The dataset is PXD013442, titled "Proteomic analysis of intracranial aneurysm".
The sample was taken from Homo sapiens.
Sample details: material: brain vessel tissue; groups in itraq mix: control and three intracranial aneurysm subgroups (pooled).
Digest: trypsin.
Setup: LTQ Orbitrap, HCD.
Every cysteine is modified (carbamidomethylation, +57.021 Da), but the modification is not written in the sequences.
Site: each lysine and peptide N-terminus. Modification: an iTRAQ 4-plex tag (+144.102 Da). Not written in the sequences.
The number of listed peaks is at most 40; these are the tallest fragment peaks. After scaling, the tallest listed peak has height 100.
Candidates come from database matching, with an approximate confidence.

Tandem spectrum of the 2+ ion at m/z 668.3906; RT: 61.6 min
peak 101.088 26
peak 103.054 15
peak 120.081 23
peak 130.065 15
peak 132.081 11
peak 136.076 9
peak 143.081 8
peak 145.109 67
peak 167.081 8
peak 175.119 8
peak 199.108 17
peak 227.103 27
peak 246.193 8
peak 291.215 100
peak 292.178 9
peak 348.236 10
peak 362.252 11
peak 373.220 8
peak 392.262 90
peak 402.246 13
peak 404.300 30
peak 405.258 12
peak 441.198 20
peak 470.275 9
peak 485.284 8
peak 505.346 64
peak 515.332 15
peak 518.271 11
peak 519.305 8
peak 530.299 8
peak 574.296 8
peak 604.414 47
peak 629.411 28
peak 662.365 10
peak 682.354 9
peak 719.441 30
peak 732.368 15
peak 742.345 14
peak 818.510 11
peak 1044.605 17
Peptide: FPEVDVLTK
Est. probability: 0.99
Modifications: only the fixed ones
Formula: C57[13C]6H102N12[15N]2O17
Calculated mass: 1334.7689 Da
Explained intensity: 64%
Bonds covered: 7 of 8
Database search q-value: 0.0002
Organism: Homo sapiens
Fragment ions:
ion	m/z
immonium F	120.081
intact tag	145.109
PE-CO internal	199.108
PE internal	227.103
y(1)	291.215
b(1)	292.178
y(2)	392.262
PEVD internal	441.198
y(3)	505.346
b(3)	518.271
y(4)	604.414
y(5)	719.441
b(5)	732.368
y(6)	818.510
y(8)	1044.605